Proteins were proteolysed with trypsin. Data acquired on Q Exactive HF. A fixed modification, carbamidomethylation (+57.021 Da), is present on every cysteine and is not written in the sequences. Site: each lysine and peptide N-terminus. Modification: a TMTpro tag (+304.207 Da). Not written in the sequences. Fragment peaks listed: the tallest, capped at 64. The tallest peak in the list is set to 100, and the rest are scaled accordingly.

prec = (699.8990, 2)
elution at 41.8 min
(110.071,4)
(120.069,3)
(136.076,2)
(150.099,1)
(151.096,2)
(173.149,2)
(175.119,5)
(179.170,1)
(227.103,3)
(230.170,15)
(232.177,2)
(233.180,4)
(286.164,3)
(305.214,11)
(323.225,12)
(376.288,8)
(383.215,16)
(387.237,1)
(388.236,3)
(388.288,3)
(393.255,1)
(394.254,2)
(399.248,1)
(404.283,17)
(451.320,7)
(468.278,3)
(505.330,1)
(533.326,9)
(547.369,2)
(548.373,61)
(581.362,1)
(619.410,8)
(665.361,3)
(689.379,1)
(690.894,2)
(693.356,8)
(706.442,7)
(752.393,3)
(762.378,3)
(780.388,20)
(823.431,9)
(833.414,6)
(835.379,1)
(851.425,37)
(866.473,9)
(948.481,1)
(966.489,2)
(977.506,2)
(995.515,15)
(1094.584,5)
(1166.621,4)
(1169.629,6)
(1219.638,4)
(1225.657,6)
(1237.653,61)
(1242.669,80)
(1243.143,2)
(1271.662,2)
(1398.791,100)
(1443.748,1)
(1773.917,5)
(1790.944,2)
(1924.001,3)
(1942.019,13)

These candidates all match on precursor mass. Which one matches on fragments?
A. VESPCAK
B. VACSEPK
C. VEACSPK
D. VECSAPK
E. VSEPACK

Result: D, VECSAPK. b and y ions matched: 6 for A, 6 for B, 8 for C, 12 for D and 4 for E.

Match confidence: 0.99
Fragment assignments: y(1) at 451.320 | y(2) at 548.373 | y(3) at 619.410 | y(4) at 706.442 | y(5) at 866.473 | y(6) at 995.515 | b(1) at 404.283 | b(2) at 533.326 | b(3) at 693.356 | b(4) at 780.388 | b(5) at 851.425 | b(6) at 948.481 | y(6)-H2O at 977.506 | b(4)-H2O at 762.378 | b(5)-H2O at 833.414 | a(1) at 376.288 | a(2) at 505.330 | a(3) at 665.361 | a(4) at 752.393 | a(5) at 823.431 | precursor-H2O++ at 690.894 | precursor at 1398.791 | intact tag at 305.214